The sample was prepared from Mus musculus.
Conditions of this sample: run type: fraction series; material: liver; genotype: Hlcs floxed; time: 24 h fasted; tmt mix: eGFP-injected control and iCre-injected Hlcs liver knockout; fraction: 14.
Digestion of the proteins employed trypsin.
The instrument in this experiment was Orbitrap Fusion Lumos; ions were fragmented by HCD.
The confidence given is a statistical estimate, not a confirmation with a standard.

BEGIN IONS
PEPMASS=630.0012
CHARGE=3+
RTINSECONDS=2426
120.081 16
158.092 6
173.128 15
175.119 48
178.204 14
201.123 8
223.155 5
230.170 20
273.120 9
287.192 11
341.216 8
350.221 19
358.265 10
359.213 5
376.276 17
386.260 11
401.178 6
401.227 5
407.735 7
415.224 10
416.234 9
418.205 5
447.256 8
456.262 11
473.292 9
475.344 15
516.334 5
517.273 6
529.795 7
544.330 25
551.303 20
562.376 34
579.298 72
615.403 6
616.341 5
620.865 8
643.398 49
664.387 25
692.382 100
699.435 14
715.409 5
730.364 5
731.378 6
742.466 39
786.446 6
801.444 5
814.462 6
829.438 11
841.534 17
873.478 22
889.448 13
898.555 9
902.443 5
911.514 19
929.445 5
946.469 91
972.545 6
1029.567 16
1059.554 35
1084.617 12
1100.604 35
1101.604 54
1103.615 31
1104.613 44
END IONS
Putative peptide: [TMT6plex]-EGYLHIGGTTQQAQR - 99%
Bond coverage: 9 of 14
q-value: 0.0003
Source protein: Carboxylesterase 1F (Ces1f, Q91WU0)
Organism: Mus musculus
Order not shown by the fragments: G8-T9, T10-Q14
Identified fragments:
y1-NH3 158.092
y1 175.119
whole tag 230.170
b1 359.213
b5++ 415.224
b2 416.234
a3 551.303
b3 579.298
a4 664.387
b4 692.382
y6 731.378
a5 801.444
b5 829.438
y8 889.448
y9-NH3 929.445
y9 946.469
y10 1059.554
Probably co-isolated: [TMT6plex]-GVSAVVVGADR/2 at m/z 629.87, with b2 386.260, y4 418.205, b3 473.292, y5 517.273, b4 544.330, y6 616.341, b5 643.398, y7 715.409, b6 742.466, y8 786.446, b7 841.534, y9 873.478, b8 898.555, y10 972.545, b10 1084.617